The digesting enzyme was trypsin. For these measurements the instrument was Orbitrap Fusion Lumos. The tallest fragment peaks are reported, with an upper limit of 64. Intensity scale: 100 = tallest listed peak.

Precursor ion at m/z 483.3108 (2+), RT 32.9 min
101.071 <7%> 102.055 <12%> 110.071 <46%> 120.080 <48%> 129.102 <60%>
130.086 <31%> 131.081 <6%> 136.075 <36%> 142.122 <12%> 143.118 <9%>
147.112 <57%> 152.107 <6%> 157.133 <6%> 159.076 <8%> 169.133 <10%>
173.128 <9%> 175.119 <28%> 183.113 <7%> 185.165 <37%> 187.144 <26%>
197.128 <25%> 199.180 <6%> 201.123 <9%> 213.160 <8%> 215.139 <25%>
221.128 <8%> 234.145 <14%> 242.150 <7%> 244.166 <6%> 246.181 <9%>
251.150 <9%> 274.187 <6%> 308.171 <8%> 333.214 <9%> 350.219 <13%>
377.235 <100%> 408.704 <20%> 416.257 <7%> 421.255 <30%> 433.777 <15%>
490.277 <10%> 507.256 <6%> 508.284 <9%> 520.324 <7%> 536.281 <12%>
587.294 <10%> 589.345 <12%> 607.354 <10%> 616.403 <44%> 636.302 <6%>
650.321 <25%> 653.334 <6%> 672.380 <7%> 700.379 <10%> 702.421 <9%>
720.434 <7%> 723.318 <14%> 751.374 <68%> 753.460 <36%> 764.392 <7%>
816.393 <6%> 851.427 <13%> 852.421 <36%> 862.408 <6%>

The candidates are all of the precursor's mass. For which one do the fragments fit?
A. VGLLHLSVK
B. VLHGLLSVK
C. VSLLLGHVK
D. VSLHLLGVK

The answer is B, VLHGLLSVK.

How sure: very high, 98%
Fragment assignments: imm(H) (110.07), y1-H2O (129.10), y1-NH3 (130.09), y1 (147.11), a2 (185.17), b2 (213.16), y4-NH3 2+ (215.14), y2 (246.18), internal LHG (308.17), y3 (333.21), b3 (350.22), y7 2+ (377.24), internal LHGL (421.26), y8 2+ (433.78), b5 (520.32), y6 (616.40), b7 (720.43), y7 (753.46)